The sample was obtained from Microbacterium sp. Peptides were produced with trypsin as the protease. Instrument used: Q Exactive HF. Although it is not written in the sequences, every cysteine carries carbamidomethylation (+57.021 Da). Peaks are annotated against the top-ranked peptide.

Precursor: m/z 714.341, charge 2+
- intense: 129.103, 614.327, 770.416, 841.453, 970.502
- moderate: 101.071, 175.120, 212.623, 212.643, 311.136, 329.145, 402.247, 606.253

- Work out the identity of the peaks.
  175.120  y1
402.247  y4
614.327  y6
770.416  y8
841.453  y9
970.502  y10
329.145  b3
311.136  b3-H2O
101.071  imm Q

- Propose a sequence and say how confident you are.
  EAQEEAGVPDGAVR 0.99

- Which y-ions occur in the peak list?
  y1, y4, y6, y8, y9 and y10.

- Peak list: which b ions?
  b3.